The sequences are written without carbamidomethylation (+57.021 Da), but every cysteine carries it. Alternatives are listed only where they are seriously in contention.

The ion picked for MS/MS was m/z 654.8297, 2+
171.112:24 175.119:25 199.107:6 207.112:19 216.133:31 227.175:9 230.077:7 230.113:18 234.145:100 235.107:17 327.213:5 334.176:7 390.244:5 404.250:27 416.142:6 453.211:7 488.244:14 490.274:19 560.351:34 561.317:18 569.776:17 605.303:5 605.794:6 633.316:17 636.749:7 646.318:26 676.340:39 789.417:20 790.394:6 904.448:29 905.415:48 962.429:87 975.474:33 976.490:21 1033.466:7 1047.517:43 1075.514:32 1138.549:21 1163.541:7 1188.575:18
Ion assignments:
* 234.145 = y2
* 962.429 = b9
* 905.415 = b8
* 1047.517 = a10
* 676.340 = b6
* 1075.514 = b10
* 216.133 = y2-H2O
* 404.250 = y4
* 646.318 = precursor-NH3^2+
* 171.112 = int. VA
* 207.112 = int. AY-CO
* 490.274 = b4
* 561.317 = b5
* 235.107 = int. AY
* 633.316 = y6
* 453.211 = b8^2+
* 334.176 = int. VAY
* 230.077 = int. DN
* 416.142 = int. ADND
* 790.394 = b7
* 327.213 = b3
Likeliest peptide: RVAYADNDGISK
Confidence in the match: very strong, 99%
Other candidates: none
Calculated mass: 1307.6470 Da | Error: -1.6 ppm | Taxon: Ruegeria pomeroyi | Measured neutral mass: 1307.645 Da | Cleavage: one end was not made by the enzyme

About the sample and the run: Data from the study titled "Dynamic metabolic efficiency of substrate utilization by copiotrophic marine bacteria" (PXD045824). Species listed for the study: Alteromonas macleodii and Ruegeria pomeroyi DSS-3. Sample details: strain: DSS-3; material: cells; medium: acetate. Proteolysis was carried out with trypsin. The peptides were measured on Orbitrap Fusion.